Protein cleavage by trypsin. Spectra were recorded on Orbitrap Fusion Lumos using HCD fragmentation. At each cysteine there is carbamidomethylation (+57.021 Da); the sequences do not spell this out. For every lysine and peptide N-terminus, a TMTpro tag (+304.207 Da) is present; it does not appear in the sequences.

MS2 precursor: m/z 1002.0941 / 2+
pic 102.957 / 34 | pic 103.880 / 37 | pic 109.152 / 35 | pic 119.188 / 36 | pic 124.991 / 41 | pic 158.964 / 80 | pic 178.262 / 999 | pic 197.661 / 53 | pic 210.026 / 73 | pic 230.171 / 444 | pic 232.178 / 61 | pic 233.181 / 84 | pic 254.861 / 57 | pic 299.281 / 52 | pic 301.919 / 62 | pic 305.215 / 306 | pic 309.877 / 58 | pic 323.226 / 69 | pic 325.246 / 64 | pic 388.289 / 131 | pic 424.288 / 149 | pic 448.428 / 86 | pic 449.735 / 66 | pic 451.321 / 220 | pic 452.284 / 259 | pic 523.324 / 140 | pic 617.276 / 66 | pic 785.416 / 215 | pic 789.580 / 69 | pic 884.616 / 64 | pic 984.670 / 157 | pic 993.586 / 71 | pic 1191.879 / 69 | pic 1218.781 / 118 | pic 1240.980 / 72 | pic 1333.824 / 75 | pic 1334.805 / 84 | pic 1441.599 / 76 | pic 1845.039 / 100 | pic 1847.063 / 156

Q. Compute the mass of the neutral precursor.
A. 2002.174 Da; that is (m/z − 1.00728) times 2.

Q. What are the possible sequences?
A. {"FAFDYATKK": "99%"}

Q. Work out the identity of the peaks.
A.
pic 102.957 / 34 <unknown> | pic 103.880 / 37 <unknown> | pic 109.152 / 35 <unknown> | pic 119.188 / 36 <unknown> | pic 124.991 / 41 <unknown> | pic 158.964 / 80 <unknown> | pic 178.262 / 999 <unknown> | pic 197.661 / 53 <unknown> | pic 210.026 / 73 <unknown> | pic 230.171 / 444 <unknown> | pic 232.178 / 61 <unknown> | pic 233.181 / 84 <unknown> | pic 254.861 / 57 <unknown> | pic 299.281 / 52 <unknown> | pic 301.919 / 62 <unknown> | pic 305.215 / 306 <tag ion> | pic 309.877 / 58 <unknown> | pic 323.226 / 69 <unknown> | pic 325.246 / 64 <unknown> | pic 388.289 / 131 <unknown> | pic 424.288 / 149 <a1> | pic 448.428 / 86 <unknown> | pic 449.735 / 66 <unknown> | pic 451.321 / 220 <y1> | pic 452.284 / 259 <b1> | pic 523.324 / 140 <b2> | pic 617.276 / 66 <unknown> | pic 785.416 / 215 <b4> | pic 789.580 / 69 <unknown> | pic 884.616 / 64 <unknown> | pic 984.670 / 157 <y3> | pic 993.586 / 71 <precursor-NH3^2+> | pic 1191.879 / 69 <unknown> | pic 1218.781 / 118 <y5> | pic 1240.980 / 72 <unknown> | pic 1333.824 / 75 <y6> | pic 1334.805 / 84 <unknown> | pic 1441.599 / 76 <unknown> | pic 1845.039 / 100 <unknown> | pic 1847.063 / 156 <unknown>